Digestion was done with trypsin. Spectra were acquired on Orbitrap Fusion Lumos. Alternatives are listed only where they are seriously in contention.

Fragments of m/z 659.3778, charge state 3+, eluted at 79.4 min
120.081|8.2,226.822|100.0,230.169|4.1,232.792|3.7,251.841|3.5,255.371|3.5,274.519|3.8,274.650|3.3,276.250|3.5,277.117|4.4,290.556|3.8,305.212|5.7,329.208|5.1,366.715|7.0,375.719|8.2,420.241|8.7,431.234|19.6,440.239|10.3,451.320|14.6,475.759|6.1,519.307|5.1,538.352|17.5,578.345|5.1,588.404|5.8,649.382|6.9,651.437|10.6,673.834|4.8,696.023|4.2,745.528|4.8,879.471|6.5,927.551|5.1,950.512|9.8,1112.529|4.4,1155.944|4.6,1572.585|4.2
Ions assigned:
| m/z | ion |
|---|---|
| 120.081 | imm(F) |
| 305.212 | intact tag |
| 451.320 | y1 |
| 538.352 | y2 |
| 578.345 | b3 |
| 649.382 | b4 |
| 651.437 | y3 |
| 879.471 | b6 |
| 927.551 | y5 |
| 950.512 | b7 |
What it could be:
* [+304.2071]-SSVATEAVFELSK[+304.2071], probability 99%
Modified residues: a TMTpro tag on the N-terminus and a TMTpro tag on K13; Chemical formula: C76[13C]14H148N16[15N]4O28; Precursor error: -0.4 ppm; Bond coverage: 8 of 12; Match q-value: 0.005; Protein: Uncharacterized protein (Bd2456, Q6MKE2); Neutral mass: 1975.112 Da; Peptide ends: one end was not made by the enzyme; Order not shown by the fragments: S1-V3, T5-E6, F9-E10